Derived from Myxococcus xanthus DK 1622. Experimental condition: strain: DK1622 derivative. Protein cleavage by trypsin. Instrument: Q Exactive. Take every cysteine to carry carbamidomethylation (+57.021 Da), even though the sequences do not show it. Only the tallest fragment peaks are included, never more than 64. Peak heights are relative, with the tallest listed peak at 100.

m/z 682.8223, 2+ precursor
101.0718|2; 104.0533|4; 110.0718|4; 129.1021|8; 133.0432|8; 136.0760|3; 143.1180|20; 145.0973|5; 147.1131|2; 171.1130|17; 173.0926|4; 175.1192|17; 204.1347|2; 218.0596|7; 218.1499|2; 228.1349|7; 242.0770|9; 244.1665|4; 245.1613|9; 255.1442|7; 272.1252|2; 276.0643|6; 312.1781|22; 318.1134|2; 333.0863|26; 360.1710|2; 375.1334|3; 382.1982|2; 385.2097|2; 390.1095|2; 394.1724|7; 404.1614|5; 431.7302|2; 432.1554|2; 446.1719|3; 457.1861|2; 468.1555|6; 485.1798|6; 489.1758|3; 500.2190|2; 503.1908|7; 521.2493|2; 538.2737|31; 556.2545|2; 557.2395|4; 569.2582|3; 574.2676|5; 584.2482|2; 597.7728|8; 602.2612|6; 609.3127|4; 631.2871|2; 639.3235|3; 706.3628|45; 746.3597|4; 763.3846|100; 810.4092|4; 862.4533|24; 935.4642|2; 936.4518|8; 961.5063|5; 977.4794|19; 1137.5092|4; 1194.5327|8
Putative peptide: GLGCDVGPAPEHR
Match confidence: firm
PTMs: only the fixed ones
Chemical formula: C56H89N19O19S
Monoisotopic mass: 1363.6303 Da
Intensity explained: 78%
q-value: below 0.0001
Taxon: Myxococcus xanthus
Neutral mass: 1363.630 Da
Residues the ladder does not order: G1-L2, P10-E11
Annotated peaks:
110.07 immonium H
133.04 immonium C(cam)
143.12 a2+
171.11 b2+
175.12 y1+
218.06 int GC
228.13 b3+
272.13 int DVG
276.06 int CD
312.18 y2+
333.09 int GCD
375.13 int CDV
382.20 y7++
431.73 y8++
432.16 int GCDV
446.17 int LGCD
485.18 b5-H2O+
503.19 b5+
521.25 y4-NH3+
538.27 y4+
569.26 y10++
574.27 a6+
584.25 b6-H2O+
597.77 y11++
602.26 b6+
609.31 y5+
706.36 y6+
746.36 y7-NH3+
763.38 y7+
862.45 y8+
977.48 y9+
1137.51 y10+
1194.53 y11+